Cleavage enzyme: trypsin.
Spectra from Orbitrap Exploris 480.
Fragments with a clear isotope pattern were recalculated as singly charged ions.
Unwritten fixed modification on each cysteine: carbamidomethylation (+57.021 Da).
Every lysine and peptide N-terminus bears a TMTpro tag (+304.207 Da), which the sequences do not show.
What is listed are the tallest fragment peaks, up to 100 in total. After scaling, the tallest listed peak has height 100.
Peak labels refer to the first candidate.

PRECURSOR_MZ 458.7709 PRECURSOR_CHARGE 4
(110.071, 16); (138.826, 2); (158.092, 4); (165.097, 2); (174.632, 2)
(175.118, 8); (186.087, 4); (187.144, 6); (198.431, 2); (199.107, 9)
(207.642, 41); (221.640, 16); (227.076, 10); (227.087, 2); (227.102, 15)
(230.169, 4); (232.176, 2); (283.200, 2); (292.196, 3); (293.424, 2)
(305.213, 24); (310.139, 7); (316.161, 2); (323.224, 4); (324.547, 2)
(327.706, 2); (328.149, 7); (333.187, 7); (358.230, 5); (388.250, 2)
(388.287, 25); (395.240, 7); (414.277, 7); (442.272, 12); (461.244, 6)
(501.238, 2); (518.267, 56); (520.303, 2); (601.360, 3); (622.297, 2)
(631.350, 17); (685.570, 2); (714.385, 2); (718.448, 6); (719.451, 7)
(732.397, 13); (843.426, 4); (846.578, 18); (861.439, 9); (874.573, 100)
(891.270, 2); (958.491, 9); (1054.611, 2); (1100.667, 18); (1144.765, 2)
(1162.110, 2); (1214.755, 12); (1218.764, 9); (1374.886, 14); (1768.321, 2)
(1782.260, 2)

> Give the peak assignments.
175.118 = y1 +R; 333.187 = y3 +AS; 461.244 = y4 +Q; 518.267 = y5 +G; 631.350 = y6 +I; 732.397 = y7 +T; 861.439 = y8 +E; 958.491 = y9 +P; 442.272 = b1 +H; 221.640 = b1 2+; 874.573 = b2 +K; 292.196 = b2 3+; 324.547 = b3 3+ +P; 1100.667 = b4 +E; 601.360 = b5 2+ +T; 158.092 = y1-NH3; 316.161 = y3-NH3; 501.238 = y5-NH3; 714.385 = y7-H2O; 843.426 = y8-H2O; 414.277 = a1; 846.578 = a2; 186.087 = int. GQ; 199.107 = int. PE-CO; 227.102 = int. PE; 310.139 = int. PET-H2O; 328.149 = int. PET; 110.071 = imm H; 305.213 = tag ion

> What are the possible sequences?
HKPETIGQASR
ID confidence: very strong, 99%
Close rivals: none

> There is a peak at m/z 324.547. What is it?
Ion b3 3+ is the peak at m/z 324.547: the first 3 residues (HKP), charge 3+.

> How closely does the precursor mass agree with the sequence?
Error in ppm: -0.9 (calculated m/z 458.7713).